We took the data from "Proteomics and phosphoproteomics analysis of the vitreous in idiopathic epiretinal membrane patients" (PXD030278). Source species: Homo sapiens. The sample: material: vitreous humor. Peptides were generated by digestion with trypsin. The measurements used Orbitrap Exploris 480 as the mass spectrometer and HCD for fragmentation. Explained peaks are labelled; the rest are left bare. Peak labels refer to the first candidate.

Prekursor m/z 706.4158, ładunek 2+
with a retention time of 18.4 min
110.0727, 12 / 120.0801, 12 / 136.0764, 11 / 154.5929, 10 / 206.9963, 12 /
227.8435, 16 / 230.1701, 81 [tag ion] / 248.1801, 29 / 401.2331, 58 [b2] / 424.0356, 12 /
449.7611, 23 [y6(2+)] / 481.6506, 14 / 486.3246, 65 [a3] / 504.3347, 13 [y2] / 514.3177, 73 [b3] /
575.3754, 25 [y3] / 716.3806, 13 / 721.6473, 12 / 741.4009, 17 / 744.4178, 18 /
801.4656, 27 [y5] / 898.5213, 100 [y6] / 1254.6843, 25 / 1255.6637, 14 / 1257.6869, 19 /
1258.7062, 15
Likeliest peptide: (tmt)-NGLPPEAQK(tmt)
Match probability: 95%
Could also be: -
PTMs: a TMT 6/10/11-plex tag on the N-terminus and a TMT 6/10/11-plex tag on K9
Molecular formula: C57[13C]8H108N14[15N]2O18
Error: -4.7 ppm
Cleavages seen: 5 of 8
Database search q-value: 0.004
Protein: Retinol-binding protein 4 (RBP4, P02753)
Position in protein: 160-168
Precursor neutral mass: 1410.817 Da
Termini: one end was not made by the enzyme